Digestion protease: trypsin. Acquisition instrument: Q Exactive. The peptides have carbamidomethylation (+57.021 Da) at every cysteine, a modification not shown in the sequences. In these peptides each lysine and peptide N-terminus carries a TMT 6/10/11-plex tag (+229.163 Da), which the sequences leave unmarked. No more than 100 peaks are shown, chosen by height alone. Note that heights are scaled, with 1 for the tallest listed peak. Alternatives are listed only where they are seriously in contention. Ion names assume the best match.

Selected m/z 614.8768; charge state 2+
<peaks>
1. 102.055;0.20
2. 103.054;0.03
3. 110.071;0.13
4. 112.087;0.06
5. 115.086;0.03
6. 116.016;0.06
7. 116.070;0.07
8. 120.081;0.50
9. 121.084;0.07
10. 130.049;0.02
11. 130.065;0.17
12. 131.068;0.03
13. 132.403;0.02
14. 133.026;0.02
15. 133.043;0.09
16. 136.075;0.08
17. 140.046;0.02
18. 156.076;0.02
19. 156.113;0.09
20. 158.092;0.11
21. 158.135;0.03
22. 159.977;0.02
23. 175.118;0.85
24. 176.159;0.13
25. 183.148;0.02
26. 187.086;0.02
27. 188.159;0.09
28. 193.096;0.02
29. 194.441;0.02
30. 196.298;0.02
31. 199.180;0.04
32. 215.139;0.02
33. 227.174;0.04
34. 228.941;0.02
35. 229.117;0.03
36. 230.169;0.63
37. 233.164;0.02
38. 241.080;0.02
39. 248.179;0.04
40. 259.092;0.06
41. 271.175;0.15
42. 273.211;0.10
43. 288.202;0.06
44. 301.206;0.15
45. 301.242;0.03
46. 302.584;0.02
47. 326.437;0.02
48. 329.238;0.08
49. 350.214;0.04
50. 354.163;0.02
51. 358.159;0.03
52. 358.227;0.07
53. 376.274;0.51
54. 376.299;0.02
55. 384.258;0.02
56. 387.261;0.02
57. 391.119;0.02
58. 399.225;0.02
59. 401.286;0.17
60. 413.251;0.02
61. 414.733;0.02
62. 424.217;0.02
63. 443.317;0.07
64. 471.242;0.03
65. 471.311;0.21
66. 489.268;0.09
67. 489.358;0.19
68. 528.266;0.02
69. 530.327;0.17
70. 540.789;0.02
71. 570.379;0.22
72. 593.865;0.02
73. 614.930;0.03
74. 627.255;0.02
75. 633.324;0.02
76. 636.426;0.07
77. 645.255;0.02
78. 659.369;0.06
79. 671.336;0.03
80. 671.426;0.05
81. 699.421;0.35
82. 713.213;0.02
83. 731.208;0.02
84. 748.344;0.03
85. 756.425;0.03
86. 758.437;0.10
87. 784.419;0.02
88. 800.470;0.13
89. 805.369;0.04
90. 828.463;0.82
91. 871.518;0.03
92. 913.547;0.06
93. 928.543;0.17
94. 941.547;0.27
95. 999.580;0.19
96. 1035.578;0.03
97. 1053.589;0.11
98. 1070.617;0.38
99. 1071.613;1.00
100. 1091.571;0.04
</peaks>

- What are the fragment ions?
  m/z 102.055: E immonium
m/z 112.087: R-NH3 immonium
m/z 158.092: y(1)-NH3
m/z 175.118: y(1)
m/z 230.169: tag ion
m/z 271.175: y(2)-NH3
m/z 273.211: a(1)
m/z 288.202: y(2)
m/z 301.206: b(1)
m/z 358.159: VEE internal
m/z 358.227: b(2)
m/z 384.258: y(3)-NH3
m/z 399.225: GLVE internal
m/z 401.286: y(3)
m/z 443.317: a(3)
m/z 471.242: LVEE internal
m/z 471.311: b(3)
m/z 530.327: y(4)
m/z 570.379: b(4)
m/z 659.369: y(5)
m/z 671.426: a(5)
m/z 699.421: b(5)
m/z 758.437: y(6)
m/z 800.470: a(6)
m/z 828.463: b(6)
m/z 871.518: y(7)
m/z 913.547: a(7)
m/z 928.543: y(8)
m/z 941.547: b(7)

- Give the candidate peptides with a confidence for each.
  AGLVEEIIR
Confidence in the match: 0.99

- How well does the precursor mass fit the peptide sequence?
  The m/z should be 614.8768 in theory, so the error is +0.1 ppm.

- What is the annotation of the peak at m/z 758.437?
  The annotation at m/z 758.437 is y(6), which stands for the last 6 residues (VEEIIR), charge 1+.